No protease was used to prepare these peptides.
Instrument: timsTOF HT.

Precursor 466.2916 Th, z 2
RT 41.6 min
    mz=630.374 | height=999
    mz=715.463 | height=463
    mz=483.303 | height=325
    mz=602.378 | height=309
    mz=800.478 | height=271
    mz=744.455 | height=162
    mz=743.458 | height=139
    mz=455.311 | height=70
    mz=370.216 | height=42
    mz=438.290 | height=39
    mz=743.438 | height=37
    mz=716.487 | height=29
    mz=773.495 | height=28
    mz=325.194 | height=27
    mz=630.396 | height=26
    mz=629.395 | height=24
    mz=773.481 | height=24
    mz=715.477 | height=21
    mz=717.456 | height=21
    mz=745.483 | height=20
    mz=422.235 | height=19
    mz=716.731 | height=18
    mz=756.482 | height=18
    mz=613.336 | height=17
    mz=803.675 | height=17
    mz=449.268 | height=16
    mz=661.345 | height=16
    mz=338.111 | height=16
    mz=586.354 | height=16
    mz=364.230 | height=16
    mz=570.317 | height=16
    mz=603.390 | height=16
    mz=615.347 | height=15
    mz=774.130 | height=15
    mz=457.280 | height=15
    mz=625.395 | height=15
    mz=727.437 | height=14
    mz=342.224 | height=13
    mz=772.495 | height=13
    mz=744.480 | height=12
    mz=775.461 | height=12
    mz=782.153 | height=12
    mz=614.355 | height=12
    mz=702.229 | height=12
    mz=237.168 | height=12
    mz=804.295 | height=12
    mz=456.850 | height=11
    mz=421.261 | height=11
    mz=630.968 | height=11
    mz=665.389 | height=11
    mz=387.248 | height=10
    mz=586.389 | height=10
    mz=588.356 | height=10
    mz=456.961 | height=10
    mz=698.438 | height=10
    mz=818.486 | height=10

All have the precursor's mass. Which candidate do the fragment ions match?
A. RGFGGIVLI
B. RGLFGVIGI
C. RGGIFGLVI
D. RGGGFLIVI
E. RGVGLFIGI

E = RGVGLFIGI.

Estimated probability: 0.95
Explained peaks: 342.22 [a4], 370.22 [b4], 449.27 [y4], 455.31 [a5], 457.28 [precursor-H2O^2], 483.30 [b5], 602.38 [a6], 613.34 [b6-NH3], 630.37 [b6], 715.46 [a7], 743.46 [b7], 775.46 [y8], 800.48 [b8]